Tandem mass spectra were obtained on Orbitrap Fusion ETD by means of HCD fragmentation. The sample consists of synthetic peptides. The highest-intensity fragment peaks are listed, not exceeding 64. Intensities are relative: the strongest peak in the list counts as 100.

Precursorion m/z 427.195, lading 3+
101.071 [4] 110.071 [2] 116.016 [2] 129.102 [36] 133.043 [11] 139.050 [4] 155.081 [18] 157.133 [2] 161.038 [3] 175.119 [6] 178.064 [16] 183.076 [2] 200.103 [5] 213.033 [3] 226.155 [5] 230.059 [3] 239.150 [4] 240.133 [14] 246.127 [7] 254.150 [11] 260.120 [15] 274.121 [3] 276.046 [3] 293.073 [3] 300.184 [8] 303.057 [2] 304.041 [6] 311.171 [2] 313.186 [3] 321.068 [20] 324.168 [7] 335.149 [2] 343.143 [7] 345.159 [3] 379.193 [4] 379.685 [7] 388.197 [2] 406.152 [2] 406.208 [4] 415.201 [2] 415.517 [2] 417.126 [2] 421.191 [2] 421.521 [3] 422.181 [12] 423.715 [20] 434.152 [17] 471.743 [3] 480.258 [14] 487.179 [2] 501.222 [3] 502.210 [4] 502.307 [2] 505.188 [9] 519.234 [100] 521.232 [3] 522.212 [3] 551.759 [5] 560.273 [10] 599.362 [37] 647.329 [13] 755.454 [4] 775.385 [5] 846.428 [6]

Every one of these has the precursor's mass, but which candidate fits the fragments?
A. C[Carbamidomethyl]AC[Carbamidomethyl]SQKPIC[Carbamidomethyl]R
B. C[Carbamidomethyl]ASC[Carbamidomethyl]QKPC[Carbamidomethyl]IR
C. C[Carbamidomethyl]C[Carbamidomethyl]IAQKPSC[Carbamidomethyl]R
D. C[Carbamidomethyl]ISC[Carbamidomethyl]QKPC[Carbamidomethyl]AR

Candidate C, C[Carbamidomethyl]C[Carbamidomethyl]IAQKPSC[Carbamidomethyl]R. Matches among the b and y ions: 3 for A, 2 for B, 16 for C and 3 for D.

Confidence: confident, 99%
Matched peaks: 519.234 (y(4)); 423.715 (y(7)++); 321.068 (b(2)); 434.152 (b(3)); 260.120 (y(4)++); 480.258 (y(8)++); 647.329 (y(5)); 422.181 (y(3)); 133.043 (a(1)); 560.273 (y(9)++); 505.188 (b(4)); 324.168 (y(5)++); 246.127 (internal C[Carbamidomethyl]I-CO); 379.685 (y(6)-NH3++); 175.119 (y(1)); 846.428 (y(7)); 200.103 (internal AQ); 775.385 (y(6)); 551.759 (y(9)-NH3++); 226.155 (internal KP); 502.210 (y(4)-NH3); 101.071 (imm(Q)); 379.193 (y(6)-H2O++); 421.521 (prec-NH3+++); 274.121 (internal C[Carbamidomethyl]I); 471.743 (y(8)-NH3++); 501.222 (y(4)-H2O); 345.159 (internal C[Carbamidomethyl]IA); 313.186 (internal IAQ); 293.073 (a(2)); 421.191 (prec-H2O+++); 487.179 (b(4)-H2O); 415.201 (y(7)-NH3++); 388.197 (y(6)++); 335.149 (y(2)); 303.057 (b(2)-H2O)